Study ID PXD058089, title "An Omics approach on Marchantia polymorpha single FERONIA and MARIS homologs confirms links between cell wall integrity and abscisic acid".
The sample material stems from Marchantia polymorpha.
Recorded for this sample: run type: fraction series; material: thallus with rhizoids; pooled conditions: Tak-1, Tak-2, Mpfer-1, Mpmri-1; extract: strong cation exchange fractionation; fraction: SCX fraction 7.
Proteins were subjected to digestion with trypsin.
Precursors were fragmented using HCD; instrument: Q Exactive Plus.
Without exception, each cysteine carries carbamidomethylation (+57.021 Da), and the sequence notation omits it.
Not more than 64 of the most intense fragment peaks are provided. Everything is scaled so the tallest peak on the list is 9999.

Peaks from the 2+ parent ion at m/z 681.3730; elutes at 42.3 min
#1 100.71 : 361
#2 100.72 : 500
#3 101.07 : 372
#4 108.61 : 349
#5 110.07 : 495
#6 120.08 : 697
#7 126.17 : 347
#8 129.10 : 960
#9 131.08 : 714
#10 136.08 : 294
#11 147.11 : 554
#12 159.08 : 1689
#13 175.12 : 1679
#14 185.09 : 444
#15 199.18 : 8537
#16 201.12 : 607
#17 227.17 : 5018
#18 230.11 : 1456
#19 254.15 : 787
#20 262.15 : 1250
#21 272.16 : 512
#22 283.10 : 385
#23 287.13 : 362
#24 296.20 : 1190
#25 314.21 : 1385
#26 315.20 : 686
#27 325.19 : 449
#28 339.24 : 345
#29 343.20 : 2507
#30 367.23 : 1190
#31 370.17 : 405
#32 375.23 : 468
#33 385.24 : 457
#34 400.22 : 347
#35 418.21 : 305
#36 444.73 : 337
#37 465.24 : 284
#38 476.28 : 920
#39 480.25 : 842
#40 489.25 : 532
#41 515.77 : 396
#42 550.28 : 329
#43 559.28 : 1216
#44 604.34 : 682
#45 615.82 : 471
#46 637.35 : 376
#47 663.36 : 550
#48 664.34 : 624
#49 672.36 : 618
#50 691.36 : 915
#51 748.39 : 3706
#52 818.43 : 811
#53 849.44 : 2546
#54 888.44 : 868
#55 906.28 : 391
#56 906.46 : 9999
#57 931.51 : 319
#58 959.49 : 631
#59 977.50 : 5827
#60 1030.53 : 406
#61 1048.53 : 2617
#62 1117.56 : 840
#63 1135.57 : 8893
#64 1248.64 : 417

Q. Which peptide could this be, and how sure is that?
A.
#1 ILSAAGTGSQTISR | near certain

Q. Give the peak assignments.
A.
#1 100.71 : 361 [unassigned]
#2 100.72 : 500 [unassigned]
#3 101.07 : 372 [imm(Q)]
#4 108.61 : 349 [unassigned]
#5 110.07 : 495 [unassigned]
#6 120.08 : 697 [unassigned]
#7 126.17 : 347 [unassigned]
#8 129.10 : 960 [unassigned]
#9 131.08 : 714 [SA-CO internal]
#10 136.08 : 294 [unassigned]
#11 147.11 : 554 [unassigned]
#12 159.08 : 1689 [SA internal]
#13 175.12 : 1679 [y1]
#14 185.09 : 444 [unassigned]
#15 199.18 : 8537 [a2]
#16 201.12 : 607 [LS internal]
#17 227.17 : 5018 [b2]
#18 230.11 : 1456 [QT internal]
#19 254.15 : 787 [LSA-H2O internal]
#20 262.15 : 1250 [y2]
#21 272.16 : 512 [LSA internal]
#22 283.10 : 385 [unassigned]
#23 287.13 : 362 [SAAG internal]
#24 296.20 : 1190 [b3-H2O]
#25 314.21 : 1385 [b3]
#26 315.20 : 686 [unassigned]
#27 325.19 : 449 [QTI-H2O internal]
#28 339.24 : 345 [unassigned]
#29 343.20 : 2507 [QTI internal]
#30 367.23 : 1190 [b4-H2O]
#31 370.17 : 405 [unassigned]
#32 375.23 : 468 [y3]
#33 385.24 : 457 [b4]
#34 400.22 : 347 [unassigned]
#35 418.21 : 305 [unassigned]
#36 444.73 : 337 [y9-H2O^2]
#37 465.24 : 284 [unassigned]
#38 476.28 : 920 [y4]
#39 480.25 : 842 [y10-H2O^2]
#40 489.25 : 532 [y10^2]
#41 515.77 : 396 [y11-H2O^2]
#42 550.28 : 329 [unassigned]
#43 559.28 : 1216 [y12-H2O^2]
#44 604.34 : 682 [y5]
#45 615.82 : 471 [y13-H2O^2]
#46 637.35 : 376 [unassigned]
#47 663.36 : 550 [unassigned]
#48 664.34 : 624 [unassigned]
#49 672.36 : 618 [precursor-H2O^2]
#50 691.36 : 915 [unassigned]
#51 748.39 : 3706 [y7]
#52 818.43 : 811 [unassigned]
#53 849.44 : 2546 [y8]
#54 888.44 : 868 [unassigned]
#55 906.28 : 391 [unassigned]
#56 906.46 : 9999 [y9]
#57 931.51 : 319 [unassigned]
#58 959.49 : 631 [y10-H2O]
#59 977.50 : 5827 [y10]
#60 1030.53 : 406 [unassigned]
#61 1048.53 : 2617 [y11]
#62 1117.56 : 840 [y12-H2O]
#63 1135.57 : 8893 [y12]
#64 1248.64 : 417 [y13]

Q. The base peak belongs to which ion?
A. It is y9 at m/z 906.46: the last 9 residues (GTGSQTISR), charge 1+.

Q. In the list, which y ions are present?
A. y1, y2, y3, y4, y5, y7, y8, y9, y10, y11, y12 and y13.

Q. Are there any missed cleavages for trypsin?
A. None present.

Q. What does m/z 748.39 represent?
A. m/z 748.39 is due to y7, that is, the last 7 residues (GSQTISR), charge 1+.